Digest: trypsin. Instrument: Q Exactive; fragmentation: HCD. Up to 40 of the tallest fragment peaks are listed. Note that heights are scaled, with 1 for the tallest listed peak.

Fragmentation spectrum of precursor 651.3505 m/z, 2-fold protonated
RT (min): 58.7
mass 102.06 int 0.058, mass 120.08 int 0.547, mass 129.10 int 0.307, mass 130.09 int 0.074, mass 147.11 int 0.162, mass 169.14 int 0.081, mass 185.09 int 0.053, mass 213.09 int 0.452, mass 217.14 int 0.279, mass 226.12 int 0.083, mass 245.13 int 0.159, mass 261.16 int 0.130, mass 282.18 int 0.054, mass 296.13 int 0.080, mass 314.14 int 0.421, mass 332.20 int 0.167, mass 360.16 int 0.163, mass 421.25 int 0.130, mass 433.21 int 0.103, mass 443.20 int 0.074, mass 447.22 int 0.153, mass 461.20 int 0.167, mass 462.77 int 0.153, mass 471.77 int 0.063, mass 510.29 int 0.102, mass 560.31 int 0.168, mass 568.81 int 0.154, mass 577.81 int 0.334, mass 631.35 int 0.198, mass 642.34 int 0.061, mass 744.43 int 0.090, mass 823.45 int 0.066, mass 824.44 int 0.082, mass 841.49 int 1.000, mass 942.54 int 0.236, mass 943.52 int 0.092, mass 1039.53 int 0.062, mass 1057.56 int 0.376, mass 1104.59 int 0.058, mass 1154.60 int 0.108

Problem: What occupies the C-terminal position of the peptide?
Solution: Lysine, i.e. K.

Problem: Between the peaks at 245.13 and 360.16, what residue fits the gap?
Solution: The two peaks differ by 115.03; this matches aspartate (D), residue mass 115.03.

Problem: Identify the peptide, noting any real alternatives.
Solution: FPDTPLALDANK (prob. 99%)

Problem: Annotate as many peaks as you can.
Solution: 147.11 is y1, 261.16 is y2, 332.20 is y3, 447.22 is y4, 560.31 is y5, 631.35 is y6, 744.43 is y7, 841.49 is y8, 421.25 is y8++, 942.54 is y9, 471.77 is y9++, 1057.56 is y10, 1154.60 is y11, 577.81 is y11++, 245.13 is b2, 360.16 is b3, 461.20 is b4, 129.10 is y1-H2O, 130.09 is y1-NH3, 824.44 is y8-NH3, 462.77 is y9-H2O++, 568.81 is y11-H2O++, 443.20 is b4-H2O, 217.14 is a2, 433.21 is a4, 642.34 is p-H2O++, 185.09 is internal PD-CO, 213.09 is internal PD, 282.18 is internal PLA, 296.13 is internal PDT-H2O, 314.14 is internal PDT, 510.29 is internal PLALD, 120.08 is F immonium

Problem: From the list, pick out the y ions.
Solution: y1, y2, y3, y4, y5, y6, y7, y8, y9, y10 and y11.

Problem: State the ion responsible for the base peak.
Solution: At m/z 841.49: y8, corresponding to the last 8 residues (PLALDANK), charge 1+.

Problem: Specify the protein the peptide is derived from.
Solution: Interleukin enhancer-binding factor 3 (ILF3, Q12906), residues 589 to 600.